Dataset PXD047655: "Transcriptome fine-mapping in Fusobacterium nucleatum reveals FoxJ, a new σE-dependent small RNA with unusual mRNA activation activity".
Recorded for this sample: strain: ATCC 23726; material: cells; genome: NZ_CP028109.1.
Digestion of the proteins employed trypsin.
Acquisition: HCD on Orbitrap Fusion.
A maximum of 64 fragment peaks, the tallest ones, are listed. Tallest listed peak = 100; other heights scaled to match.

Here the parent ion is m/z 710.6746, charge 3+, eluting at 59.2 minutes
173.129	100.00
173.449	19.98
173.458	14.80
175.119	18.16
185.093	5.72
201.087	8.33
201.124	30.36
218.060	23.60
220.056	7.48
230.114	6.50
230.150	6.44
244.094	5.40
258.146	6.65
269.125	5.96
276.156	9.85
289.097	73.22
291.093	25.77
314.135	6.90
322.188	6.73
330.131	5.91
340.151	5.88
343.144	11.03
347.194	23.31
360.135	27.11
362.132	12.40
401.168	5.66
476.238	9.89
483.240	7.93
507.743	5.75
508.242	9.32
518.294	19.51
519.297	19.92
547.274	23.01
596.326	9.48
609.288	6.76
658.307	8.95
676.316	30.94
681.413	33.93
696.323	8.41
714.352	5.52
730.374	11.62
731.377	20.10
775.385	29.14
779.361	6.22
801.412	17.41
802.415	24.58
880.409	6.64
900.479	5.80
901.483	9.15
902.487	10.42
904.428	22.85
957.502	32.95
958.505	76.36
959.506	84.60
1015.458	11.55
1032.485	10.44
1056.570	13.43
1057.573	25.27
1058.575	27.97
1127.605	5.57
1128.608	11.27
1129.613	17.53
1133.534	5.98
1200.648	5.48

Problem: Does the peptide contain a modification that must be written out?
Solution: No, none.

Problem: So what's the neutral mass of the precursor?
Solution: Applying (m/z − 1.00728) × 3 yields 2129.002 Da.

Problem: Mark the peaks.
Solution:
m/z 173.13: a2
m/z 676.32: y6
m/z 201.12: b2
m/z 775.39: y7
m/z 347.19: y3
m/z 547.27: y5
m/z 904.43: y8
m/z 1015.46: y9-NH3
m/z 1032.49: y9
m/z 476.24: y4
m/z 276.16: y2
m/z 508.24: internal-TKYD
m/z 658.31: y6-H2O
m/z 258.15: y2-H2O
m/z 1133.53: y10
m/z 330.13: internal-EAE
m/z 507.74: y9-H2O++
m/z 401.17: internal-EAEA

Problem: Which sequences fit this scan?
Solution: TVTTKYDSTTQEVEAEAEK
Estimated confidence: 99%